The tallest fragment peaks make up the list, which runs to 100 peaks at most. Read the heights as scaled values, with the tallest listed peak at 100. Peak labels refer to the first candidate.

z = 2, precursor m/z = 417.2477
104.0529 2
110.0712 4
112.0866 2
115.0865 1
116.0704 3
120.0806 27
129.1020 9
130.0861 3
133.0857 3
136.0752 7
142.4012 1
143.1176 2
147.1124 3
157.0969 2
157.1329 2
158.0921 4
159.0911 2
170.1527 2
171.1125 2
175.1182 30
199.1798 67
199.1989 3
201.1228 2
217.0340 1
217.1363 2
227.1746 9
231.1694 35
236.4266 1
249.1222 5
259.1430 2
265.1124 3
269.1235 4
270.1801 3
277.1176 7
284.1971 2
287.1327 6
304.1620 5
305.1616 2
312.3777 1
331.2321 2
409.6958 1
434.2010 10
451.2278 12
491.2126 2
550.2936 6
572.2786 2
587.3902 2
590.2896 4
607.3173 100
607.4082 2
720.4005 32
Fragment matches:
mz,ion
112.0866,imm(R-NH3)
120.0806,imm(F)
129.1020,int(GV-CO)
143.1176,int(LG-CO)
157.0969,int(GV)
158.0921,y(1)-NH3
171.1125,int(LG)
175.1182,y(1)
199.1798,a(2)
227.1746,b(2)
249.1222,int(FE-CO)
270.1801,int(LGV)
277.1176,int(FE)
284.1971,b(3)
287.1327,y(2)-NH3
304.1620,y(2)
434.2010,y(3)-NH3
451.2278,y(3)
550.2936,y(4)
590.2896,y(5)-NH3
607.3173,y(5)
720.4005,y(6)
Assignment: ILGVFER (confidence 99%)
PTMs: none; Calculated monoisotopic mass: 832.4807 Da; Intensity explained: 78%; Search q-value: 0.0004; Measured neutral mass: 832.481 Da; Order not shown by the fragments: none

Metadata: Digest: trypsin. Instrument: Q Exactive (fragmentation by HCD).